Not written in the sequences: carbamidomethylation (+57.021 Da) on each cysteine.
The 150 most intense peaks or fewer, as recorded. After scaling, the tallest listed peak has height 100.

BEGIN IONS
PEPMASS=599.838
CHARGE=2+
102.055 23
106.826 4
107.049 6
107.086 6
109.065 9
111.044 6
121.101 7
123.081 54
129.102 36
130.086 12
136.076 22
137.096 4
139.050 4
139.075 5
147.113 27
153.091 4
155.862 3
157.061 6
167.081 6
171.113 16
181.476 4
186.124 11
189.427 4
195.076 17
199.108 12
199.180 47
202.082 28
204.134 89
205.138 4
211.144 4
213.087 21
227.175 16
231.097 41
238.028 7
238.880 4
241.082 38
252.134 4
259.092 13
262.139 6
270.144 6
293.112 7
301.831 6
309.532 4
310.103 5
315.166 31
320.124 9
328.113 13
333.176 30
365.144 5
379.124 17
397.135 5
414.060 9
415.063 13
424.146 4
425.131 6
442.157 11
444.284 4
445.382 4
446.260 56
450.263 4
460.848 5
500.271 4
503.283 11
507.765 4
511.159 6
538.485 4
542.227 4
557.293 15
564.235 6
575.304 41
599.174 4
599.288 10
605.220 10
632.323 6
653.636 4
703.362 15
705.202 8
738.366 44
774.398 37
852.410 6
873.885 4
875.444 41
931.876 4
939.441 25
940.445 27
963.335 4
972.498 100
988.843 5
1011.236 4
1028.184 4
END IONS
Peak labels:
ion	m/z
y1 +K	147.113
y4 +EQV	503.283
y5 +E	632.323
y6 +A	703.362
y7 +A	774.398
y8 +T	875.444
y9 +P	972.498
b2 +IL	227.175
y1-H2O	129.102
y1-NH3	130.086
a2	199.180
internal-PTA-H2O	252.134
internal-PTA	270.144
immonium E	102.055
Proposed sequence: ILPTAAEEQVK
Confidence: 0.99
Backbone bonds with an ion: 7 of 10; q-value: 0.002; Protein match: Bifunctional protein PyrR (pyrR, Q55758); Protein's organism: Synechocystis sp.; Stretches of unproven order: E8-V10

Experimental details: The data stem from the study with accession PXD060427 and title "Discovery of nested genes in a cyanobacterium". The sample was obtained from Synechocystis sp. PCC 6803. Sample details: strain: PCC 6803; material: cells; genotype: wild type with plasmid pVZ322S expressing Slr1079-3xFLAG; treatment: bait: Slr1079-3xFLAG; time: 24 h after rhamnose induction; medium: CD medium (high-density cultivation); extract: anti-FLAG co-immunoprecipitation eluate. The sample was digested using trypsin. Instrument of acquisition: Q Exactive HF. Fragments with a clear isotope pattern were recalculated as singly charged ions.